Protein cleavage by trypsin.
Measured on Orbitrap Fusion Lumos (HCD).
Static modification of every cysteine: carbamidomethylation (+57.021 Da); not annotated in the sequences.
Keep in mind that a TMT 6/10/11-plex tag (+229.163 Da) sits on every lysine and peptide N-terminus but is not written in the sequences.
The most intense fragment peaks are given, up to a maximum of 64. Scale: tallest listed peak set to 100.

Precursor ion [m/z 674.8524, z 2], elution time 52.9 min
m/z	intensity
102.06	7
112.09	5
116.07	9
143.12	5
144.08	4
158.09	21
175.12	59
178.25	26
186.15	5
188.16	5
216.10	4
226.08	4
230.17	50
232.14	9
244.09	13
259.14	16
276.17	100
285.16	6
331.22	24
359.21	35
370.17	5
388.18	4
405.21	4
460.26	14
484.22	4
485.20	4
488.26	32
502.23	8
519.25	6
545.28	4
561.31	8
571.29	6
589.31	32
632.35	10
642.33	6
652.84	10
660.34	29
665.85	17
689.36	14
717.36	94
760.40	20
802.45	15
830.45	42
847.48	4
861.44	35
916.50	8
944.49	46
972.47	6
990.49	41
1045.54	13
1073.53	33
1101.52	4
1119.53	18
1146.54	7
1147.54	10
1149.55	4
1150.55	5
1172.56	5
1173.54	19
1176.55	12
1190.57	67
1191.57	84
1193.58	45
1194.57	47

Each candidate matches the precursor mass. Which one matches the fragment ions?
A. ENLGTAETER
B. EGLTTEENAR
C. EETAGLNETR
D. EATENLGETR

Result: C, EETAGLNETR.

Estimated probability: 99%
Peaks accounted for: 102.06 Imm-E, 112.09 Imm-R-NH3, 158.09 y1-NH3, 175.12 y1, 216.10 int. NE-CO, 226.08 int. NE-H2O, 230.17 cleaved tag, 244.09 int. NE, 259.14 y2-NH3, 276.17 y2, 285.16 int. GLN, 331.22 a1, 359.21 b1, 388.18 y3-NH3, 405.21 y3, 460.26 a2, 488.26 b2, 502.23 y4-NH3, 519.25 y4, 561.31 a3, 571.29 b3-H2O, 589.31 b3, 632.35 a4, 642.33 b4-H2O, 660.34 b4, 665.85 precursor-H2O++, 689.36 y6, 717.36 b5, 760.40 y7, 802.45 a6, 830.45 b6, 861.44 y8, 916.50 a7, 944.49 b7, 972.47 y9-H2O, 990.49 y9, 1045.54 a8, 1073.53 b8